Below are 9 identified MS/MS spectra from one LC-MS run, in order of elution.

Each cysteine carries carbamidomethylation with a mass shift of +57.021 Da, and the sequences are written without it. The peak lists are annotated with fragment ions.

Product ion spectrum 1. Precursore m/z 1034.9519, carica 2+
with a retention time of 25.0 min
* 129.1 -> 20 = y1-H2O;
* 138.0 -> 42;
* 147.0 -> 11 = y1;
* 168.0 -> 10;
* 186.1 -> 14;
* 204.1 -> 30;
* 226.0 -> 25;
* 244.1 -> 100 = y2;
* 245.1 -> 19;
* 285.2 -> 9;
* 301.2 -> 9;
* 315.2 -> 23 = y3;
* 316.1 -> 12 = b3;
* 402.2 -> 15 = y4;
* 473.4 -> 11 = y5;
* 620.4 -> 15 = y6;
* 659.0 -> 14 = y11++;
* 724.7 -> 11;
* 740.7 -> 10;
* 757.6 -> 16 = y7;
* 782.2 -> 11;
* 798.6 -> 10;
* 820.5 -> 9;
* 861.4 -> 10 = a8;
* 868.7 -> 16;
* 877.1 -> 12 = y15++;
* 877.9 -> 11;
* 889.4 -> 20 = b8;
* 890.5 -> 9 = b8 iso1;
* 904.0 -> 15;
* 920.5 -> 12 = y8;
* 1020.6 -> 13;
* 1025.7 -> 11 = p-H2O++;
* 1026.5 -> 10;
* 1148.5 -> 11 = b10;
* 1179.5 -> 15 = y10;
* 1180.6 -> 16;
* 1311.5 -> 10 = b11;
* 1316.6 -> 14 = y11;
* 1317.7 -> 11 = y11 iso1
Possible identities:
  AEDSGEYHCVYHFASAPK selected as M+1 (confidence 0.99)
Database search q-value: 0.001; Protein's organism: Sus scrofa

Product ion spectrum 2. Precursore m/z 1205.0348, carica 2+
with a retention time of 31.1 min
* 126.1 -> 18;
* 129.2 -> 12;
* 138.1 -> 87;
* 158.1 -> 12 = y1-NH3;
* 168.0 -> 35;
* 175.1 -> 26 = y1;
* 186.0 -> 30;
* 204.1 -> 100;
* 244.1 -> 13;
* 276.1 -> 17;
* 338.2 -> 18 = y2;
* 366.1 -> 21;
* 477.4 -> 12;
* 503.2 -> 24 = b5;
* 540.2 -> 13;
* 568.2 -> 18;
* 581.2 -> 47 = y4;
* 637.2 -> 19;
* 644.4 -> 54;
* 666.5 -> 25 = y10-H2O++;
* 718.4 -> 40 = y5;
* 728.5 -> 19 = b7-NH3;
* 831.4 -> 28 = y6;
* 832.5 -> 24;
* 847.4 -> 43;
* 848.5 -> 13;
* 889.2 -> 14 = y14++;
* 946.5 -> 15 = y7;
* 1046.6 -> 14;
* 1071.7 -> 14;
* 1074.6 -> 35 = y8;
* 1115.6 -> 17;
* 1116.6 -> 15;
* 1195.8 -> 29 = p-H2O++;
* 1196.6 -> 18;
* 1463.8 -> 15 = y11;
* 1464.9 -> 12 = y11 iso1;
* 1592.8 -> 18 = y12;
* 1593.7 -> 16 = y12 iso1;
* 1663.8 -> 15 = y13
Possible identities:
  STENAELAENCDKDLHGWYR selected as M+1 (confidence 0.98)
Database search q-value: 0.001

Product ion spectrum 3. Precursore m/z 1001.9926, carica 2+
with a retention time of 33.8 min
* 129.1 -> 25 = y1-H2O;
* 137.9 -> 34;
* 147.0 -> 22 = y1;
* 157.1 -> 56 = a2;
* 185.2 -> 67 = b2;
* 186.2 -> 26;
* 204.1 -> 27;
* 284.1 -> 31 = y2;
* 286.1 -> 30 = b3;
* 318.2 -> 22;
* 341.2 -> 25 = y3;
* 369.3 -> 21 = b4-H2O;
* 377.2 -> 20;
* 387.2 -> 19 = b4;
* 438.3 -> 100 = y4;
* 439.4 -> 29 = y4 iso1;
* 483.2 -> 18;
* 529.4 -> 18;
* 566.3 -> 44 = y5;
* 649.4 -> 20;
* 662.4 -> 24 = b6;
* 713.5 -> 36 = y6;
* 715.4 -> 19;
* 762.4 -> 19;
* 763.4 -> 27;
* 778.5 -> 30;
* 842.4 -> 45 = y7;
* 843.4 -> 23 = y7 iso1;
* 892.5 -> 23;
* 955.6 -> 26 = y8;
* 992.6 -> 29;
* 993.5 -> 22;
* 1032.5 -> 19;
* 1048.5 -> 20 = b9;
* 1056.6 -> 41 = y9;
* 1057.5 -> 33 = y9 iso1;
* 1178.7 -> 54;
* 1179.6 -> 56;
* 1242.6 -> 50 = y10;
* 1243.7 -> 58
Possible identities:
  ALTTN[Deamidated]CVWTIEM[Oxidation]KPGHK (confidence 0.95)
Mass error: +2.7 ppm; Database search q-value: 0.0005

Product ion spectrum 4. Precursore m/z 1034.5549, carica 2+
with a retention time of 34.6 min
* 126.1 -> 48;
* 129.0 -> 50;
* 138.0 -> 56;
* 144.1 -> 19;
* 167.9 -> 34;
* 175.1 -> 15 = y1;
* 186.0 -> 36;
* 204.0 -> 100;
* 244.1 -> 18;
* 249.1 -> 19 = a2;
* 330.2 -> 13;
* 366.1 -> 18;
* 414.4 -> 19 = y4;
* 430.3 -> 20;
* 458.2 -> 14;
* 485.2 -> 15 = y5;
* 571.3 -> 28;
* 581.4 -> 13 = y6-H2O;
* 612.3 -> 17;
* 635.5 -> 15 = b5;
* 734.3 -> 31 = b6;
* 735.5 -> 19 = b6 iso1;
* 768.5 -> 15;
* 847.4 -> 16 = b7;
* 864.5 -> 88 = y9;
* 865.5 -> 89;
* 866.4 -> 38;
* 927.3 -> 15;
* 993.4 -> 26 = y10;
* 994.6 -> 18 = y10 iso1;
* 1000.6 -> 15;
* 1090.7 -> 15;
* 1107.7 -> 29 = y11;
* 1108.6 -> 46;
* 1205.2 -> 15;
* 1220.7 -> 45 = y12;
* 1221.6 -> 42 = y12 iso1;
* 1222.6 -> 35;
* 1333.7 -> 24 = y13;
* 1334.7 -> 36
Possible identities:
  YIKDDVILNEPPANAPAAR selected as M+1 (confidence 0.95)
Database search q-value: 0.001

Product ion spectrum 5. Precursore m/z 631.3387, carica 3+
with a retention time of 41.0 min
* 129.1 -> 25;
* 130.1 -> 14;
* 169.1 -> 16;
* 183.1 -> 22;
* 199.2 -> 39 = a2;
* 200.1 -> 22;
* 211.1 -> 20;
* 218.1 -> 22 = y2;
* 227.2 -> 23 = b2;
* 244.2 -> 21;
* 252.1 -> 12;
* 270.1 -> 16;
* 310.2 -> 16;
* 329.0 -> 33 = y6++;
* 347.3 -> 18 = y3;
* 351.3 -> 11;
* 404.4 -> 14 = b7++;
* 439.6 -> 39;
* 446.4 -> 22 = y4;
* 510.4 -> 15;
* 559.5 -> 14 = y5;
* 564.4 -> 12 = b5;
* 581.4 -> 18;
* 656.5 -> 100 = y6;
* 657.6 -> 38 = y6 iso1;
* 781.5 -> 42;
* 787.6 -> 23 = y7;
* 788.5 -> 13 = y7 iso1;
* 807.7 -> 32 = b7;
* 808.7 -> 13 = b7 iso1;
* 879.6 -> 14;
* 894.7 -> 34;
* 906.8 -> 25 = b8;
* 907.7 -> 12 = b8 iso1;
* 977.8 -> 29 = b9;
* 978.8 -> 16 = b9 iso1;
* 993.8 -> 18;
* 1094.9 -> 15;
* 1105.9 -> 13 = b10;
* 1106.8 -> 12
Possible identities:
  ILEAHQN[Deamidated]VAQMPLVEAK (confidence 0.85)
  ILEAHQ[Deamidated]NVAQMPLVEAK (confidence 0.10)
Localization is not certain.
Mass error: +3.7 ppm; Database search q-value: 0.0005

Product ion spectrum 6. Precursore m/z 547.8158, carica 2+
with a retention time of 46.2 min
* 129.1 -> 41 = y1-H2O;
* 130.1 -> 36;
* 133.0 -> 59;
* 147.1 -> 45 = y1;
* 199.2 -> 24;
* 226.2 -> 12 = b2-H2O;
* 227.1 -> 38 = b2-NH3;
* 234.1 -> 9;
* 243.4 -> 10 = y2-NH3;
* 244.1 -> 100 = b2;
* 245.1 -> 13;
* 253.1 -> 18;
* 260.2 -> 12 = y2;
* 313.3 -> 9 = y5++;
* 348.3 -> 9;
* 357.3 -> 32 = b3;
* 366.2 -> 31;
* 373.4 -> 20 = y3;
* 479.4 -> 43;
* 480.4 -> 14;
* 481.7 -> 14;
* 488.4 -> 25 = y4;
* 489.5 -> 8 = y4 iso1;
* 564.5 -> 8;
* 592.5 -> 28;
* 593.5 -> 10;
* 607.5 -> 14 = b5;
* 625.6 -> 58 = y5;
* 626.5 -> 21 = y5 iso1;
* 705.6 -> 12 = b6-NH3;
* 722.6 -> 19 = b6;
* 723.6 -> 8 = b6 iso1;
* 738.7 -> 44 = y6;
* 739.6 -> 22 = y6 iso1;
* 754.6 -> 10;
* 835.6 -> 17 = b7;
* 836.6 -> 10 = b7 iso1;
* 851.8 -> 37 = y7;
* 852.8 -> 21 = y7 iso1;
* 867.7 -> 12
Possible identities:
  DQLIHN[Deamidated]LLK (confidence 0.99)
Mass error: +3.5 ppm; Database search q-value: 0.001

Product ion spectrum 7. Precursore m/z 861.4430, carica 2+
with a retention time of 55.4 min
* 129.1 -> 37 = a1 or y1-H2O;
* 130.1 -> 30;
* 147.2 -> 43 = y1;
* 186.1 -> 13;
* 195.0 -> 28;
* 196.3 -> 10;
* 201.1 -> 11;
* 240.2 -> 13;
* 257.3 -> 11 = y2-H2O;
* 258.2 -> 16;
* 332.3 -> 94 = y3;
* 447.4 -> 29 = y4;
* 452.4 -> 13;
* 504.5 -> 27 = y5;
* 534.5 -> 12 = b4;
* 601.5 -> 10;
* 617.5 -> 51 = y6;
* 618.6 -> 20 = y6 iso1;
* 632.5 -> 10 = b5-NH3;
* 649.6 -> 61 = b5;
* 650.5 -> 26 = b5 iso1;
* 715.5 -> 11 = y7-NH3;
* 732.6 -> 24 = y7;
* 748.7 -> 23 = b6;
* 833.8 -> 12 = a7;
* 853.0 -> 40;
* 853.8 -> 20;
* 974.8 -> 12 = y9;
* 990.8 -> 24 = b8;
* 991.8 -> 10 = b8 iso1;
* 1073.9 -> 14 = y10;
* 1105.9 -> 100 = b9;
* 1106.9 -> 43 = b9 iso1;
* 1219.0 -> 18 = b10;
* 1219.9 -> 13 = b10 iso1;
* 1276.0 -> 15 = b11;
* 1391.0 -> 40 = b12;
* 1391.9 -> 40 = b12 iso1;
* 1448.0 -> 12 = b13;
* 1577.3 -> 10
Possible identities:
  RYTLN[Deamidated]VLEDLGDGQK (confidence 0.98)
Mass error: +4.8 ppm; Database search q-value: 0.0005

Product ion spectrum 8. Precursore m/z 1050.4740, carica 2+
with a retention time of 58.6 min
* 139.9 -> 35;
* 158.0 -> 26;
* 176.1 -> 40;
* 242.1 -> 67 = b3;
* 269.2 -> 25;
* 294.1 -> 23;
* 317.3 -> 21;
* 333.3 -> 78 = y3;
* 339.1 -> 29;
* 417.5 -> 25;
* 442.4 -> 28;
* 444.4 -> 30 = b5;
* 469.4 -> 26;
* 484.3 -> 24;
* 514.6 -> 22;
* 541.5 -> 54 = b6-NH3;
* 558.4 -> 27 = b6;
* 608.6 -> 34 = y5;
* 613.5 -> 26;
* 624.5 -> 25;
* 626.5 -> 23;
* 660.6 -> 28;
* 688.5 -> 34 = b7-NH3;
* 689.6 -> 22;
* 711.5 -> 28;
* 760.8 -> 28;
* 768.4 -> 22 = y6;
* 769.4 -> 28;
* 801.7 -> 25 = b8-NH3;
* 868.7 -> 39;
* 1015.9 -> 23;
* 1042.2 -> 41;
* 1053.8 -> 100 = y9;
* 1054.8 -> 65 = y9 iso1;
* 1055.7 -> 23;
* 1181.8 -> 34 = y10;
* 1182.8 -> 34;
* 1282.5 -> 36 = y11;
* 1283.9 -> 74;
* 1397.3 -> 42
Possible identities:
  GALMANFLTQGEVCCN[Deamidated]GTR (confidence 0.98)
Mass error: +4.8 ppm; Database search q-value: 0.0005; Protein's organism: Sus scrofa

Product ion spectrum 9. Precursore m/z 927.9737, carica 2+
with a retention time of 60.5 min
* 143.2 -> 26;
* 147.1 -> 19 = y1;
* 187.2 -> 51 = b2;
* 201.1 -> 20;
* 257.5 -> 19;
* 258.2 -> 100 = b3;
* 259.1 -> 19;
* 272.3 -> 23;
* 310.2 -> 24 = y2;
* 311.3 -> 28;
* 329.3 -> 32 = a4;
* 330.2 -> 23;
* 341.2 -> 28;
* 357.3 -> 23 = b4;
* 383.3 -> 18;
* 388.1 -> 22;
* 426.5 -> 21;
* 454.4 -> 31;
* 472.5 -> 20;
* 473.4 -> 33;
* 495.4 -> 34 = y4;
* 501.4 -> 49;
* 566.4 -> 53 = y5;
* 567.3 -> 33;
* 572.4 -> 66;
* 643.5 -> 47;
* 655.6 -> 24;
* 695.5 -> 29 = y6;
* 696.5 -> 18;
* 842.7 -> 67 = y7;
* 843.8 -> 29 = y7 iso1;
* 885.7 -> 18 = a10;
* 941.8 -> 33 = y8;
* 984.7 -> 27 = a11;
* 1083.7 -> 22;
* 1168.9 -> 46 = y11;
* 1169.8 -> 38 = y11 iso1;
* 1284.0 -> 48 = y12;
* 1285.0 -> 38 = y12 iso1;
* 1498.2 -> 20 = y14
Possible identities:
  ADAVTLDGGLVFEAGQYK selected as M+1 (confidence 0.99)
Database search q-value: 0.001

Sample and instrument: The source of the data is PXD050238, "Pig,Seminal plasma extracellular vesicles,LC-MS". The material is from Sus scrofa domesticus. Proteomics of seminal plasma extracellular vesicles from boars with extremely high or low sperm motility, to find protein biomarkers related to sperm motility. Twelve boars were studied, six per motility group. The digesting enzyme was trypsin. Spectra were acquired by HCD fragmentation; the instrument was Orbitrap Fusion. The fragment scans are low resolution (about ±0.5 m/z).